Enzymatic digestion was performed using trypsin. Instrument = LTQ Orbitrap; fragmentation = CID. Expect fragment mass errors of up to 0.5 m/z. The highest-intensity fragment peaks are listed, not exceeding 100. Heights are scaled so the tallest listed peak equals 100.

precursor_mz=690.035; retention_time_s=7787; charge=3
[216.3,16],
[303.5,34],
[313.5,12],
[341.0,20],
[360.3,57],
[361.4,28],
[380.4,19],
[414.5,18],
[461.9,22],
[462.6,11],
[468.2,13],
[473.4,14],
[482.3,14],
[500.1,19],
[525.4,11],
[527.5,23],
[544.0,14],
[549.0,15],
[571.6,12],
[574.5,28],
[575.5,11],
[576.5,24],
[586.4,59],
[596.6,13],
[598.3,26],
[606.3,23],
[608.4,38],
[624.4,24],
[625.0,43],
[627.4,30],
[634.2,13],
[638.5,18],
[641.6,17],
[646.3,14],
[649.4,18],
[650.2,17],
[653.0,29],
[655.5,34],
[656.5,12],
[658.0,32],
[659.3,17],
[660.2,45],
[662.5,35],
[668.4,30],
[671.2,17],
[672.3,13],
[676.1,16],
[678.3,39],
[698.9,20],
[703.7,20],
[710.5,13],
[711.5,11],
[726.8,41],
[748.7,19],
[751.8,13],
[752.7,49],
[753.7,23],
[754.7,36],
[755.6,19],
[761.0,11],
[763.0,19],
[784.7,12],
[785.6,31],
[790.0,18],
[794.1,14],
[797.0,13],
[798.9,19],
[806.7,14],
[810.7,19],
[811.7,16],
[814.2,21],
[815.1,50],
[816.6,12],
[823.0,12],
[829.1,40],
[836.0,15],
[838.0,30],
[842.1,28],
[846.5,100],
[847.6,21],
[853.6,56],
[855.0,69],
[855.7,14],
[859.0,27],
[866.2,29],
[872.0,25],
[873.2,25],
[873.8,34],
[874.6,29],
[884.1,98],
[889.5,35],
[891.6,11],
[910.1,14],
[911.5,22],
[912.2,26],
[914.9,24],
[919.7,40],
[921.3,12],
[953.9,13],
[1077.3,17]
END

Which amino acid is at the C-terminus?
That is arginine (R).

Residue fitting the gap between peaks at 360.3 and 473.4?
Observed 113.1, residue mass 113.1, matched to leucine or isoleucine (L/I).

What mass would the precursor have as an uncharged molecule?
A neutral mass of 2067.083 Da follows from (m/z − 1.00728) × 3.

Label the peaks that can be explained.
y3+ at 303.5, y4+ at 360.3, y5+ at 473.4, y6+ at 574.5, y10+ at 816.6, y11+ at 873.8, y13++ at 544.0, y14++ at 608.4, y15++ at 658.0, b4+ at 414.5, b7+ at 754.7, b8+ at 853.6, b17++ at 798.9, b18++ at 855.0, b6+ or b13++ at 655.5, y6+ M+1 at 575.5, b7+ M+1 at 755.6

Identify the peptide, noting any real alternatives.
1. DLGQQIVVENVGGAGGTLGAGR 99%